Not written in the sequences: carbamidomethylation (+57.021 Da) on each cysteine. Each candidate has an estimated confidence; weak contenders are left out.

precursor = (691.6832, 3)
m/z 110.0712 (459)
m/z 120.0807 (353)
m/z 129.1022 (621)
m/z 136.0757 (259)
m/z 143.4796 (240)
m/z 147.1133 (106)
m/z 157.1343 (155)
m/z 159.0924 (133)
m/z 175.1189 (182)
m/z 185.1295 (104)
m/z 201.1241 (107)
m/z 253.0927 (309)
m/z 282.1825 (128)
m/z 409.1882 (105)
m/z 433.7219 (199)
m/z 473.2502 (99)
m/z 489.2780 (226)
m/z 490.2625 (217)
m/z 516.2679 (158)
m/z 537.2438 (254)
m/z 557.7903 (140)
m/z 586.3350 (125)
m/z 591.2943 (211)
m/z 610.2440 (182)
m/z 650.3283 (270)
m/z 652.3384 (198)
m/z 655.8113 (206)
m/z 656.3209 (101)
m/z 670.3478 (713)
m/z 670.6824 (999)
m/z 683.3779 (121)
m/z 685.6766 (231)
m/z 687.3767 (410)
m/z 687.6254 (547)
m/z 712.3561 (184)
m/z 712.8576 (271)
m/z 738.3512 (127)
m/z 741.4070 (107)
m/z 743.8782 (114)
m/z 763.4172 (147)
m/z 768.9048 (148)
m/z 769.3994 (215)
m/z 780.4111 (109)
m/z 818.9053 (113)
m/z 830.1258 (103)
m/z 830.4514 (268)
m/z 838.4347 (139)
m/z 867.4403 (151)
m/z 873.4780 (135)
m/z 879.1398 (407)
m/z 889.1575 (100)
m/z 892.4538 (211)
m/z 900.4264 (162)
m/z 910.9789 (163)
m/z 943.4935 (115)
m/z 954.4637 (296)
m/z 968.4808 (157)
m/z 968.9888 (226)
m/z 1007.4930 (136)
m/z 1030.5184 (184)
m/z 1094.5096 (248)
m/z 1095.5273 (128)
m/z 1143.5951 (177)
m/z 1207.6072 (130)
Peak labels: y1 +R (175.12); y3 +SM[Oxidation] (409.19); y4 +Q (537.24); y5 +L (650.33); y6 +L (763.42); y7 +E (892.45); y8 +D (1007.49); y9 +S (1094.51); y10 +L (1207.61); y15^2 (910.98); y16^2 +D (968.48); b2 +HD (253.09); b5 +DLE (610.24); b6 +K (738.35); b7^2 +K (433.72); b8^2 +L (490.26); b10^2 +SD (591.29); b11^2 +E (655.81); b12^2 +L (712.36); b13^2 +L (768.90); y9-64 (1030.52); y10-64 (1143.60); b15-18^2 (867.44); p-64^3 (670.35); p-18^3 (685.68); imm. H (110.07); p-64^3 isotope (670.68); b12^2 isotope (712.86); b13^2 isotope (769.40); y16^2 isotope (968.99)
Leading candidate: HDDLEKKLSDELLQSM[Oxidation]R, 0.99
Elemental formula: C86H145N25O32S | Explained intensity: 53% | Cleavages seen: 13 of 16 | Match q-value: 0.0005 | From protein: Chromosome condensation protein dpy-27 (dpy-27, P48996) | Position in protein: 487-503 | Observed mass: 2072.028 Da | Order taken from the database: D3-E5, S15-M16

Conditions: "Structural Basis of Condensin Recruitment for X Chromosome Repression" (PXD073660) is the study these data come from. The sample comes from Caenorhabditis elegans. For digestion, trypsin was used. Mass spectrometer: Orbitrap Ascend.